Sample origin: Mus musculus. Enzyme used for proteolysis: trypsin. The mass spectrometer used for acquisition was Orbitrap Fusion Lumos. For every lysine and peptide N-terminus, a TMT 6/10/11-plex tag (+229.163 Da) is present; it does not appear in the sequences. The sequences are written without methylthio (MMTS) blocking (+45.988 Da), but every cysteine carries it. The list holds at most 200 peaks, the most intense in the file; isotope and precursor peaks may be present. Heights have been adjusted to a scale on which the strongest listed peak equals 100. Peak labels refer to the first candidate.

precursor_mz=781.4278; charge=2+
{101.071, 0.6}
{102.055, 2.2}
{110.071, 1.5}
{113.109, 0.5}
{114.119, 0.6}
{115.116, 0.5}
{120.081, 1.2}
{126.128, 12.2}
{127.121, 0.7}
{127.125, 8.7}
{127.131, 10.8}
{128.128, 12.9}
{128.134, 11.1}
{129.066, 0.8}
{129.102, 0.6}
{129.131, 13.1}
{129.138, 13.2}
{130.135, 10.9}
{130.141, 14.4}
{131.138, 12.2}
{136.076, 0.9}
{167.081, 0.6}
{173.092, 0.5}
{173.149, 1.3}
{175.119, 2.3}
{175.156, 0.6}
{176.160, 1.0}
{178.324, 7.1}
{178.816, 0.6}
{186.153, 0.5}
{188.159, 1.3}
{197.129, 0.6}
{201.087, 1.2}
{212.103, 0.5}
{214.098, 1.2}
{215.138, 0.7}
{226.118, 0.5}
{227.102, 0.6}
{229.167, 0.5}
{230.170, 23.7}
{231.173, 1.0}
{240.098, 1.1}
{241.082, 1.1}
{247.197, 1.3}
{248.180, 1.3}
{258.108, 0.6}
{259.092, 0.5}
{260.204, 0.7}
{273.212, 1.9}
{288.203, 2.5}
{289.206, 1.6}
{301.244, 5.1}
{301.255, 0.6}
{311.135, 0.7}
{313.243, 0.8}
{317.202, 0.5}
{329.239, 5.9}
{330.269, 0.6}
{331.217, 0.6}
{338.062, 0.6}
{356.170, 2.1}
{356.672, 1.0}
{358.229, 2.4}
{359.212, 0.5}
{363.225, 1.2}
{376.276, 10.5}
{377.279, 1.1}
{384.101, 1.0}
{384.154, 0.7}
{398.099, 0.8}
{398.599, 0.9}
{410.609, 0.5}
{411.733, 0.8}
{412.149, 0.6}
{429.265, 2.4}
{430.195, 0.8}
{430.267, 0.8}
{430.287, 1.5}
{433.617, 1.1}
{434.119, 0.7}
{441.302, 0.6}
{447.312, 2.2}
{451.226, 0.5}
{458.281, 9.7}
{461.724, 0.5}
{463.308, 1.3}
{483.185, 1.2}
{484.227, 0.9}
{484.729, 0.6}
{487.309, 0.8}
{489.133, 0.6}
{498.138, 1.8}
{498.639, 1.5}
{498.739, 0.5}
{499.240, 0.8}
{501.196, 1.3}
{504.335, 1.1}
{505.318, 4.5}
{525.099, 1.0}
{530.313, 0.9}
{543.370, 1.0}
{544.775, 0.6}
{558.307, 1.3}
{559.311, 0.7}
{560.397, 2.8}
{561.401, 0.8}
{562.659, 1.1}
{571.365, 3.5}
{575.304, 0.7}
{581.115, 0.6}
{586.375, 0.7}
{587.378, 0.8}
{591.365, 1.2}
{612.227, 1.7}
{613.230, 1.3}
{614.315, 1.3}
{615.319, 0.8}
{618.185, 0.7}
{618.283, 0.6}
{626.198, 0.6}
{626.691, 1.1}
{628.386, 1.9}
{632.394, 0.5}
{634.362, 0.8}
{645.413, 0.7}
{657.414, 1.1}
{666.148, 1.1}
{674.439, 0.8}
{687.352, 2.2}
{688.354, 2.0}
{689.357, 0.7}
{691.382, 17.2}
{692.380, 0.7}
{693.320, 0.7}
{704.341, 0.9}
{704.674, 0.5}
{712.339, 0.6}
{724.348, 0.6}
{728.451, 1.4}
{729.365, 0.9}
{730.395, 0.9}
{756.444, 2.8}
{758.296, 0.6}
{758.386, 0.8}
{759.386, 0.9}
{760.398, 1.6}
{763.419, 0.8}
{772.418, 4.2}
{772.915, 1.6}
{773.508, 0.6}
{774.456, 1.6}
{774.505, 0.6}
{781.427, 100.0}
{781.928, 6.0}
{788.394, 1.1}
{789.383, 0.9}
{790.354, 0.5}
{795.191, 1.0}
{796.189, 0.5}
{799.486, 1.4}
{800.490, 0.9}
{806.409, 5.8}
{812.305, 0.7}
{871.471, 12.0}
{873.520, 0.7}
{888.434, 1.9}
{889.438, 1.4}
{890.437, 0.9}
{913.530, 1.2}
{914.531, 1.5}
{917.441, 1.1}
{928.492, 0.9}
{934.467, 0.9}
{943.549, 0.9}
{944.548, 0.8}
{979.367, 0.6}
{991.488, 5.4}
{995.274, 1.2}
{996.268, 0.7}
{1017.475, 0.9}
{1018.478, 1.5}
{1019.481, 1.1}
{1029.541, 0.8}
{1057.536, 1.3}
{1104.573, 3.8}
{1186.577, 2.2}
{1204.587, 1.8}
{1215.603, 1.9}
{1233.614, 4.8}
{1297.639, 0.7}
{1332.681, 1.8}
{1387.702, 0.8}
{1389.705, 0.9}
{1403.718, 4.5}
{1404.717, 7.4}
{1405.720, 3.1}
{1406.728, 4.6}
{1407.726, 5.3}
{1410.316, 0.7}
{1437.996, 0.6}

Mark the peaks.
imm Q: 101.071
imm E: 102.055
reporter: 126.128
reporter: 127.121
reporter: 127.125
reporter: 127.131
reporter: 128.128
reporter: 128.134
reporter: 129.131
reporter: 129.138
reporter: 130.135
reporter: 130.141
reporter: 131.138
intact tag: 230.170
intact tag isotope: 231.173
int(EE-H2O): 241.082
int(EE): 259.092
a1: 301.244
b1: 329.239
y1: 376.276
y1 isotope: 377.279
a2: 430.287
b2: 458.281
y2-H2O: 487.309
y2: 505.318
a3: 543.370
b3: 571.365
b4: 628.386
y3: 634.362
y4: 691.382
y4 isotope: 692.380
a5: 728.451
b5: 756.444
precursor-H2O++: 772.418
precursor-H2O++ isotope: 772.915
precursor++: 781.427
precursor++ isotope: 781.928
y5-H2O: 788.394
y5-NH3: 789.383
y5: 806.409
b6: 871.471
y6-NH3: 917.441
b7: 928.492
y6: 934.467
y7: 991.488
a8: 1029.541
b8: 1057.536
y8: 1104.573
b9: 1186.577
y9-H2O: 1215.603
y9: 1233.614

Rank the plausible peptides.
1. VELGQN(+0.98)GEEK (99%)

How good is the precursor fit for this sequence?
The theoretical value, m/z 781.4273, yields a relative error of +0.6 ppm.

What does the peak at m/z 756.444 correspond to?
mz=756.444; ion=b5; description=the first 5 residues (VELGQ), charge 1+

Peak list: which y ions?
y1, y2, y3, y4, y5, y6, y7, y8 and y9.

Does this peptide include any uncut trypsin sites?
There are none.